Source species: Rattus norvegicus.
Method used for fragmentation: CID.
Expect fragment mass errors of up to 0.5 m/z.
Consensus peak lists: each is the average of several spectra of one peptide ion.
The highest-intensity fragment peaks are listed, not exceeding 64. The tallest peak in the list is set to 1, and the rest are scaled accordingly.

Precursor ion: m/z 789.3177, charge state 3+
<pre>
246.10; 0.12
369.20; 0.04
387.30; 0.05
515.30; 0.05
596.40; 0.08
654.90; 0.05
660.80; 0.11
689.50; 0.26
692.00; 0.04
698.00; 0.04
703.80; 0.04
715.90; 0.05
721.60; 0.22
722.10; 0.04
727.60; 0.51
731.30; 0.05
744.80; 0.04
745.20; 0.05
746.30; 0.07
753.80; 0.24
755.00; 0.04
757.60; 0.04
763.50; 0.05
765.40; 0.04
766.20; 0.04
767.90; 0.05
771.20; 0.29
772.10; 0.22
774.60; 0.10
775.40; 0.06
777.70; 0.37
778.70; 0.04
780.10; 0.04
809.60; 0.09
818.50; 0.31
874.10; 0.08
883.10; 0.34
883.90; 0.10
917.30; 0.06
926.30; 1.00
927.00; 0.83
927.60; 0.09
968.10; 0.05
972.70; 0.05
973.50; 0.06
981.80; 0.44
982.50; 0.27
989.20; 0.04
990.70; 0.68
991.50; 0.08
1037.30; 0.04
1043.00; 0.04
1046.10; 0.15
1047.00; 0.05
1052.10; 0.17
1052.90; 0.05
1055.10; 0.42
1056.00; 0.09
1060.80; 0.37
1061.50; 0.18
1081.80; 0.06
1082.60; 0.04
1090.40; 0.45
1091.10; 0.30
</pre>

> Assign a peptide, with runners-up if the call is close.
#1 GEAEQSEEEGEEEEDKAEDAR | 99%

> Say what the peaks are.
y16++ 926.30
y17++ 990.70
y19+++ 727.60
y19++ 1090.40
y18++ 1055.10
b19++ 1060.80
y15++ 883.10
y14++ 818.50
y12++ or y6+ 689.50
y13++ 753.80
b19-H2O++ 1052.10
y18-H2O++ or b10+ 1046.10
y2+ 246.10
y11++ or y17+++ 660.80
y10++ 596.40
b4+ 387.30
b7+ 731.30
b9+ 989.20

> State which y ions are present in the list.
y2, y10, y13, y14, y15, y16, y17, y18 and y19.

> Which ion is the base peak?
The ion observed at m/z 926.30 is y16++. It represents the last 16 residues (SEEEGEEEEDKAEDAR), charge 2+.